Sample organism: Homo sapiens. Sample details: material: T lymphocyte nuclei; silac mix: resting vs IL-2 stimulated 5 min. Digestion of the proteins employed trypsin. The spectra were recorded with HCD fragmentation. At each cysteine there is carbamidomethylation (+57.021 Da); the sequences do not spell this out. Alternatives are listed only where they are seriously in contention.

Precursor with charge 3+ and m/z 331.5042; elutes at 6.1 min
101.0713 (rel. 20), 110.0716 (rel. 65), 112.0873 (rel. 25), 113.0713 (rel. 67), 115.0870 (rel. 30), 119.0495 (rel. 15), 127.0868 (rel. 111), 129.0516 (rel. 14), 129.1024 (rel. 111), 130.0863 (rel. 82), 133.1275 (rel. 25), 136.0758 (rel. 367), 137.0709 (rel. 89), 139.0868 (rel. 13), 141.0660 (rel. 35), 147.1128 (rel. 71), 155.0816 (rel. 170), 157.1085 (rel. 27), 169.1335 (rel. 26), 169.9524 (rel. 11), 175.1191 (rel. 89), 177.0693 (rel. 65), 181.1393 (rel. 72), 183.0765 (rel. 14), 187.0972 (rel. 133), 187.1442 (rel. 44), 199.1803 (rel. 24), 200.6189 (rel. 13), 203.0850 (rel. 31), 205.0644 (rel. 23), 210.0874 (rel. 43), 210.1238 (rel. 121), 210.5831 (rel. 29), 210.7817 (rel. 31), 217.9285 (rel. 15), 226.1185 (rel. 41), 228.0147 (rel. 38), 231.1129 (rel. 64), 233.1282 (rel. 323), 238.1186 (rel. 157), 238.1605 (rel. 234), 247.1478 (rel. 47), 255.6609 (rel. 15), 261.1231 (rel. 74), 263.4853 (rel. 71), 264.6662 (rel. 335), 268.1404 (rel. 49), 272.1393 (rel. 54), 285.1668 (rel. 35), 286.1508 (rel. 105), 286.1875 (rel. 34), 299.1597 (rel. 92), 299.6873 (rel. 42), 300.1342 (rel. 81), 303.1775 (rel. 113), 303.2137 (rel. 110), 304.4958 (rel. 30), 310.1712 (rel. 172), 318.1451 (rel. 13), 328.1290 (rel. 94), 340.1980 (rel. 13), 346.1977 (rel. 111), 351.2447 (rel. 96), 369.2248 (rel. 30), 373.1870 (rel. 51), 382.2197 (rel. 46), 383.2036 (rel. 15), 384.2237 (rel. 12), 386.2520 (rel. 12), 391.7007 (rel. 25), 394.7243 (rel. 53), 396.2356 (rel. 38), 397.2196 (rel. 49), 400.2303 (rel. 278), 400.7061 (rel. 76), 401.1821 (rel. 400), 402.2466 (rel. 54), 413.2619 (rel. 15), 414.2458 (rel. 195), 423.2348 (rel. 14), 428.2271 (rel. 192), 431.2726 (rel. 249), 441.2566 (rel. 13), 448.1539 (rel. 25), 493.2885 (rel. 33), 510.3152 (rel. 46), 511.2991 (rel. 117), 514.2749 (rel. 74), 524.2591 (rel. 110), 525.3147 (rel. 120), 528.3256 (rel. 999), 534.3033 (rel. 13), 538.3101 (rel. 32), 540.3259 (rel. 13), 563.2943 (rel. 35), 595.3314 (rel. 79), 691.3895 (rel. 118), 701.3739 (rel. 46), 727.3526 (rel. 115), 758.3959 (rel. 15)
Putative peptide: M[Oxidation]GPYPQRK (prob. 99%)
Molecular formula: C43H69N13O12S | Calculated mass: 991.4909 Da | Error: -0.2 ppm | From protein: Hypoxia up-regulated protein 1 (HYOU1, Q9Y4L1)
Peak identities:
147.11 y1+
303.21 y2+
431.27 y3+
528.33 y4+
264.67 y4++
691.39 y5+
346.20 y5++
394.72 y6++
263.49 y6+++
423.23 y7++
205.06 b2+
129.10 y1-H2O+
130.09 y1-NH3+
286.19 y2-NH3+
413.26 y3-H2O+
414.25 y3-NH3+
510.32 y4-H2O+
511.30 y4-NH3+
141.07 b2-CH4SO+
238.12 b3-CH4SO+
401.18 b4-CH4SO+
177.07 a2+
310.17 precursor-CH4SO+++
318.15 int(GPY)
382.22 int(PQR)
101.07 imm(Q)
112.09 imm(R-NH3)
136.08 imm(Y)